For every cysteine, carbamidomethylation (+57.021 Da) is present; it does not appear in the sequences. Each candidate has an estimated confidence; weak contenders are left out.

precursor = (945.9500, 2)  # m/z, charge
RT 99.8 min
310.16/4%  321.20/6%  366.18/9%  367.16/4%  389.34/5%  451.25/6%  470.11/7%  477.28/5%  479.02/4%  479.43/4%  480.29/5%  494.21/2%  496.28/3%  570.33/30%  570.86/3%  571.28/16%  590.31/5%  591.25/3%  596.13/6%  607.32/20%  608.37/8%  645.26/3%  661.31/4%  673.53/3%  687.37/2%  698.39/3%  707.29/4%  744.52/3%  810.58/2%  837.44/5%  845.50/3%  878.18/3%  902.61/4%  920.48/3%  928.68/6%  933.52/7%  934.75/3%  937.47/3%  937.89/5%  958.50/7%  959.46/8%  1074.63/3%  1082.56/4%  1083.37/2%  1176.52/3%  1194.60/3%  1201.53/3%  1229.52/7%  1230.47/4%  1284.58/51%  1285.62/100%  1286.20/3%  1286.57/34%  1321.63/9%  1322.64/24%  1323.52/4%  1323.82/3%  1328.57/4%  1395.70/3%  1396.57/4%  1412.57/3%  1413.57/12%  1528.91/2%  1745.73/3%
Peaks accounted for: y10 at 1284.58 | y4 at 570.33 | b5 at 607.32 | b11 at 1321.63 | b3 at 366.18 | b5 M+1 at 608.37 | b8 at 933.52 | y7 at 958.50 | a4 at 451.25 | b5-NH3 at 590.31 | y2 at 310.16 | y5 at 698.39 | y11 at 1412.57 | y11-NH3 at 1395.70 | b10-NH3 at 1176.52 | b6-NH3 at 687.37
Plausible peptides:
* FAFLQPNDPYQPYYK, 99%
Precursor error: -7.1 ppm
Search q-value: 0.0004
Neutral mass: 1889.885 Da
Order not fixed by the main ion series: F1-F3, P6-D8, P9-Y10, P12-Y13, Y14-K15

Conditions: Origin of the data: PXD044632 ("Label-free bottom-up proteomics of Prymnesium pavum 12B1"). The material is from Prymnesium parvum. Recorded for this sample: strain: 12B1; material: lyophilized cell pellet; extract: tryptic peptides (urea/SDS lysate). Protein cleavage by trypsin. Fragmentation was carried out by CID, with Orbitrap Fusion as the instrument. Expect fragment mass errors of up to 0.5 m/z.